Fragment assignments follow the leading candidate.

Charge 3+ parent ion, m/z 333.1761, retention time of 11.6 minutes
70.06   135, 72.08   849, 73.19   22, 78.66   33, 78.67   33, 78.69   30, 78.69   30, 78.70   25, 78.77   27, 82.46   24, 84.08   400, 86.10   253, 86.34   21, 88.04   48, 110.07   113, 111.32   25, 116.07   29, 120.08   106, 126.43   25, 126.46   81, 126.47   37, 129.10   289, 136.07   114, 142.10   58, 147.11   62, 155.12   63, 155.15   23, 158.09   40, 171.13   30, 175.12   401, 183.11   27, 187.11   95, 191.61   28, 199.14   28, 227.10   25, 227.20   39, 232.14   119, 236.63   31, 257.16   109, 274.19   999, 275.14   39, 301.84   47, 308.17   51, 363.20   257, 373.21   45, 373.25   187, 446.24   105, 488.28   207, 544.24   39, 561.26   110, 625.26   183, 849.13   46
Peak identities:
y1 175.12
y2 274.19
y3 373.25
y4 488.28
b3 363.20
b5 625.26
y1-NH3 158.09
y2-NH3 257.16
b2-NH3 275.14
b5-CH4SO 561.26
int VV 199.14
immonium V 72.08
immonium K-NH3 84.08
immonium D 88.04
immonium Y 136.07
First choice: KYAM(ox)DVVR (almost certain, 99%)
Calculated mass: 996.5063 Da | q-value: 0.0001 | Source protein: Inorganic pyrophosphatase (SMACR_00229, A0A8S9A903) | Protein positions: 305-312 | Observed mass: 996.506 Da | Residues the ladder does not order: K1-A3

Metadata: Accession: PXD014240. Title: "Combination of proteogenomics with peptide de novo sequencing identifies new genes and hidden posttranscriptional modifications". The sample is from Sordaria macrospora. Conditions of this sample: strain: R19027 (wild type); genotype: wild type; genome: PRJNA391581; material: mycelium; time: 7 days; medium: BMM liquid medium; method: trypsin digestion, pH 8. The proteins underwent trypsin digestion.